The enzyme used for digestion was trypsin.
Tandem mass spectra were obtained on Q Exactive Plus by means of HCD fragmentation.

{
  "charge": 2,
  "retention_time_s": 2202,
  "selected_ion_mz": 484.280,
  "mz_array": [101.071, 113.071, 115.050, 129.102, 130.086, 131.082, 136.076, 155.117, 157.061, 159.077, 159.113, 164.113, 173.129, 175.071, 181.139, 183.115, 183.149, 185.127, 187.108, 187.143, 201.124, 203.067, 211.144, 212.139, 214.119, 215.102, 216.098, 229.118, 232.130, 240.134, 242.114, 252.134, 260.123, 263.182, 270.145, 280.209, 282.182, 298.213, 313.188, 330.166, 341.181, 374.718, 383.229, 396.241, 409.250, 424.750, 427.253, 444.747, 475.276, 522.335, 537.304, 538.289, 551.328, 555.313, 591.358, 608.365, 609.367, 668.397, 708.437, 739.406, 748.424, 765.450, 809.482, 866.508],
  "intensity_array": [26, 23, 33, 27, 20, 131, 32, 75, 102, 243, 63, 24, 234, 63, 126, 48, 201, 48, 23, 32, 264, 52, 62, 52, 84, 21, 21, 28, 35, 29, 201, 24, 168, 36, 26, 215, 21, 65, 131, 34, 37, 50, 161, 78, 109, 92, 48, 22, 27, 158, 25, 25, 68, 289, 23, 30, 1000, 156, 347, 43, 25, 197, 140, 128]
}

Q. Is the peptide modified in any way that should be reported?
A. Yes. What should be reported: a heavy SILAC label on R9.

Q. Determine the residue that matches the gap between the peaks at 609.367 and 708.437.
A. The peaks are 99.070 apart, matching valine (V) with residue mass 99.068.

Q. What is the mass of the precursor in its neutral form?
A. Evaluating 2 × (m/z − 1.00728) gives 966.545 Da.

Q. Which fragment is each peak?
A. 181.139 (y1), 280.209 (y2), 409.250 (y3), 522.335 (y4), 609.367 (y5), 708.437 (y6), 809.482 (y7), 866.508 (y8), 159.077 (b2), 260.123 (b3), 164.113 (y1-NH3), 263.182 (y2-NH3), 591.358 (y5-H2O), 396.241 (y7-H2O++), 424.750 (y8-H2O++), 242.114 (b3-H2O), 341.181 (b4-H2O), 131.082 (a2), 232.130 (a3), 475.276 (prec-H2O++), 159.113 (internal-VS-CO), 173.129 (internal-TV-CO), 183.115 (internal-TV-H2O), 187.108 (internal-VS), 201.124 (internal-TV), 229.118 (internal-EV), 330.166 (internal-SLE)

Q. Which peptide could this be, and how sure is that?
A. TGTVSLEVR(+6.02)
Conf.: 0.99